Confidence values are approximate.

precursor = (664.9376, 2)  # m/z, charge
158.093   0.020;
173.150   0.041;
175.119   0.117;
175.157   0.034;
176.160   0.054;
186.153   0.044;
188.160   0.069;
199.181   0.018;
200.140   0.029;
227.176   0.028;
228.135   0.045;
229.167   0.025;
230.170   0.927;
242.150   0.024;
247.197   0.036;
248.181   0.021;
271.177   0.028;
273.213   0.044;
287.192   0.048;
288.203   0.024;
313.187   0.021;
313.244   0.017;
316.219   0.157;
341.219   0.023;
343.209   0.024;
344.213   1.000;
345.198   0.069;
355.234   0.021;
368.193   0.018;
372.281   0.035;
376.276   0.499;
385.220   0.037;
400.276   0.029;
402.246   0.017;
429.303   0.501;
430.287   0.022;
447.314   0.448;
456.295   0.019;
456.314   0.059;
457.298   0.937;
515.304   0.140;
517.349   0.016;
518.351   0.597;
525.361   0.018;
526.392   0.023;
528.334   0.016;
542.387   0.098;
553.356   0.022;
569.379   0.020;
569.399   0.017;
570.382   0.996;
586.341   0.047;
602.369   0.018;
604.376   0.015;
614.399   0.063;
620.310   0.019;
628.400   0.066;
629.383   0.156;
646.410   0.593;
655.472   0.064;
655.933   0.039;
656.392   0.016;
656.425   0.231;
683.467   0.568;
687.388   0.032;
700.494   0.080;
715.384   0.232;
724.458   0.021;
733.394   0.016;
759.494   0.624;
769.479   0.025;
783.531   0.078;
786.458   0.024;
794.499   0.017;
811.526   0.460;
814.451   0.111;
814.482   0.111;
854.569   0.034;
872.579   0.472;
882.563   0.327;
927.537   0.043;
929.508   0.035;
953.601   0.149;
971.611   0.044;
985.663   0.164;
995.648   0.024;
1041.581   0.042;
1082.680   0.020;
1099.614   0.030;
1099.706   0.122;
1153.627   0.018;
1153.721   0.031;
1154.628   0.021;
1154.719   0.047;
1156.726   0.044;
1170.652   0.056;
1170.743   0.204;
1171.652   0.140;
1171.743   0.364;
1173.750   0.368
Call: (tmt)-NILLQAAK(tmt) [0.99]
Cleavages seen: 7 of 7
From protein: S-methyl-5'-thioadenosine phosphorylase (Mtap, Q9V813)
Location: 156-163
Organism: Drosophila melanogaster
Order taken from the database: none
Peak assignments: 376.28 y1, 447.31 y2, 518.35 y3, 646.41 y4, 759.49 y5, 872.58 y6, 985.66 y7, 344.21 b1, 457.30 b2, 570.38 b3, 683.47 b4, 811.53 b5, 882.56 b6, 953.60 b7, 430.29 y2-NH3, 628.40 y4-H2O, 629.38 y4-NH3, 553.36 b3-NH3, 794.50 b5-NH3, 316.22 a1, 429.30 a2, 542.39 a3, 655.47 a4, 783.53 a5, 854.57 a6, 655.93 precursor-H2O^2+, 656.43 precursor-NH3^2+, 199.18 internal IL-CO, 227.18 internal IL, 242.15 internal LQ, 313.19 internal LQA, 355.23 internal LLQ, 230.17 intact tag

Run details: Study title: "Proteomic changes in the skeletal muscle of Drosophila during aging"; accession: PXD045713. The material is from Drosophila melanogaster. Sample conditions: run type: fraction series; strain: w1118; material: thorax (skeletal muscle), male; mixed conditions: age 1 week and 8 weeks; fraction: 14. Proteins were cut into peptides with trypsin. Fragment spectra were generated by HCD and measured on Orbitrap Fusion.